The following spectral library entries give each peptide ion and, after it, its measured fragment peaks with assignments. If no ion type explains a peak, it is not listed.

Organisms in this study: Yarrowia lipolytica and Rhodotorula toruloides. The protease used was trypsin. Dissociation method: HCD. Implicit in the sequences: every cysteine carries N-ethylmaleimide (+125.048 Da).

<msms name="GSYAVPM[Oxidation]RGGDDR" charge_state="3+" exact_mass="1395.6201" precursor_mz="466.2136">
<mz_values>136.075 175.118 235.107 290.111 290.145 428.206 460.206 477.740 509.740 513.260 545.257 594.790 626.791</mz_values>
<intensity_values>90 18 14 23 60 77 100 33 46 73 74 34 38</intensity_values>
<annotation>"imm Y" "y1" "internal-YA" "b3-18" "y2" "y8-64^2+" "y8^2+" "y9-64^2+" "y9^2+" "y10-64^2+" "y10^2+" "y11-64^2+" "y11^2+"</annotation>
</msms>
Match probability: 0.99

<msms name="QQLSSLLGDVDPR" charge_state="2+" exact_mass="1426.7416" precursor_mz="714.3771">
<mz_values>173.128 175.118 201.123 239.113 240.097 255.144 257.124 272.171 352.197 353.181 370.208 387.200 439.231 440.214 486.267 526.263 527.248 601.294 639.345 640.330 657.357 658.315 705.372 752.431 753.412 770.441 771.398 884.480 924.481 971.513 1058.545 1138.570 1156.580 1171.627</mz_values>
<intensity_values>1 4 1 5 9 2 10 100 3 14 4 2 2 7 4 1 2 3 3 3 2 24 30 3 2 1 20 8 3 12 19 29 3 18</intensity_values>
<annotation>"internal-LS-28" "y1" "internal-LS" "b2-18" "b2-17" "y2-17" "b2" "y2" "b3-18" "b3-17" "b3" "y3" "b4-18" "b4-17" "y4" "b5-18" "b5-17" "y5" "b6-18" "b6-17" "b6" "y6" "precursor-18^2+" "b7-18" "b7-17" "b7" "y7" "y8" "b9-18" "y9" "y10" "b11-18" "b11" "y11"</annotation>
</msms>
Match probability: 0.99

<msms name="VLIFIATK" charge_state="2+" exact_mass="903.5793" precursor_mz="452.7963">
<mz_values>120.080 129.101 147.112 185.164 199.179 213.159 227.174 230.149 233.164 248.160 261.159 301.186 319.197 326.243 332.196 346.720 374.243 403.262 414.269 432.281 433.244 445.281 561.338 579.350 674.422 692.433 805.517</mz_values>
<intensity_values>1 2 3 68 4 35 2 2 6 9 10 2 15 2 3 4 7 1 1 13 3 3 1 41 3 100 24</intensity_values>
<annotation>"imm F" "y1-18" "y1" "a2" "internal-LI-28" "b2" "internal-LI" "y2-18" "internal-IF-28" "y2" "internal-IF" "y3-18" "y3" "b3" "internal-FIA" "y6^2+" "internal-LIF" "y7^2+" "y4-18" "y4" "internal-FIAT" "internal-IFIA" "y5-18" "y5" "y6-18" "y6" "y7"</annotation>
</msms>
Match probability: 0.99

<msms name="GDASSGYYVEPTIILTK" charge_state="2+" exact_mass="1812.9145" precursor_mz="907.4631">
<mz_values>136.075 159.076 244.092 361.246 400.143 474.327 638.234 785.510 801.303 896.542 914.552 1013.619 1176.684 1339.748 1396.766 1483.790</mz_values>
<intensity_values>14 8 10 17 8 12 12 45 14 10 60 75 100 26 45 28</intensity_values>
<annotation>"imm Y" "internal-AS" "b3" "y3" "b5-18" "y4" "b7" "y7" "b8" "y8-18" "y8" "y9" "y10" "y11" "y12" "y13"</annotation>
</msms>
Match probability: 0.99

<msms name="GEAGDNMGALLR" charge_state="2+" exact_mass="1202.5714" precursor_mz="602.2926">
<mz_values>159.076 175.119 187.071 240.098 244.093 258.109 288.203 358.135 401.288 412.147 430.161 472.326 500.253 500.750 509.262 527.173 529.347 593.290 593.782 658.216 660.388 675.244 757.403 774.430 872.428 889.455 946.477 1017.515</mz_values>
<intensity_values>42 21 73 4 9 16 14 4 17 5 4 14 3 7 11 9 100 10 4 7 40 4 4 50 4 31 84 67</intensity_values>
<annotation>"a2" "y1" "b2" "b3-18" "internal-AGD" "b3" "y2" "internal-AGDN" "y3" "b5-18" "b5" "y4" "y10-18^2+" "y10-17^2+" "y10^2+" "b6-17" "y5" "precursor-18^2+" "precursor-17^2+" "b7-17" "y6" "b7" "y7-17" "y7" "y8-17" "y8" "y9" "y10"</annotation>
</msms>
Match probability: 0.99